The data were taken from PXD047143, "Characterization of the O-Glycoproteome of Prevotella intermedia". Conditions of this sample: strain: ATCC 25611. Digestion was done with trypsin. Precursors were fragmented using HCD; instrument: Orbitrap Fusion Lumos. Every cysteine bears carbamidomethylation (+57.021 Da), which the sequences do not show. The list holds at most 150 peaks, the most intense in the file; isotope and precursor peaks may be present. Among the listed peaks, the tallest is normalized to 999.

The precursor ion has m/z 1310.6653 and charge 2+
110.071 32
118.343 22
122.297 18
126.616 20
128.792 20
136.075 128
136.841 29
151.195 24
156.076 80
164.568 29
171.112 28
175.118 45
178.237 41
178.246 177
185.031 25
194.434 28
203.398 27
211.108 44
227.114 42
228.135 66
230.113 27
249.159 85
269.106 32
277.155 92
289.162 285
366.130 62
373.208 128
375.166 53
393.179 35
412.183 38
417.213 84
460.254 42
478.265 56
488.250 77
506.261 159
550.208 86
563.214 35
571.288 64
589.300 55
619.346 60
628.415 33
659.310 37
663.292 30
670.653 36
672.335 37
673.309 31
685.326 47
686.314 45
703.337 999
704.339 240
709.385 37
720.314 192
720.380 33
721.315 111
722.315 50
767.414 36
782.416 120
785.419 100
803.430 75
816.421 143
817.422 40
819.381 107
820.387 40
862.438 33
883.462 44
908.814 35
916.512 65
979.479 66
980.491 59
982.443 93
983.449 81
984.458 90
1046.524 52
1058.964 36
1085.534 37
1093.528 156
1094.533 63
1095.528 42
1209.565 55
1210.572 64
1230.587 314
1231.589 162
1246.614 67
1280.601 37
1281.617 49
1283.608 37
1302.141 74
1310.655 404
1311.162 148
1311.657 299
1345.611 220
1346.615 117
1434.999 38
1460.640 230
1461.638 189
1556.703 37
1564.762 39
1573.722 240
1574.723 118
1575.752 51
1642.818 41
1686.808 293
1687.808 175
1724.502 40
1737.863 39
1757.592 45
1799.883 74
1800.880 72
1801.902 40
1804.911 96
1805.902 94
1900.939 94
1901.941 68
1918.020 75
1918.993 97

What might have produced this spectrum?
IYASALTTILLDDHNYIPTTDNR
Confidence in the match: 0.99

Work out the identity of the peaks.
- imm. H, 110.071
- imm. Y, 136.075
- y1, 175.118
- internal ASA, 230.113
- a2, 249.159
- b2, 277.155
- y2, 289.162
- internal SALT, 373.208
- internal YASA, 393.179
- b4-H2O, 417.213
- a5, 478.265
- b5-H2O, 488.250
- b5, 506.261
- b6, 619.346
- y11²⁺, 673.309
- y6-H2O, 685.326
- y6-NH3, 686.314
- y6, 703.337
- y6 13C, 704.339
- b8-H2O, 803.430
- y7, 816.421
- y7 13C, 817.422
- b9-H2O, 916.512
- y8, 979.479
- y8 13C, 980.491
- y9, 1093.528
- y9 13C, 1094.533
- y9 13C2, 1095.528
- y10, 1230.587
- y10 13C, 1231.589
- y11, 1345.611
- y11 13C, 1346.615
- y12, 1460.640
- y12 13C, 1461.638
- y13-NH3, 1556.703
- y13, 1573.722
- y13 13C, 1574.723
- y14, 1686.808
- y14 13C, 1687.808
- y15, 1799.883
- y15 13C, 1800.880
- b16, 1804.911
- b16 13C, 1805.902
- y16, 1900.939
- y16 13C, 1901.941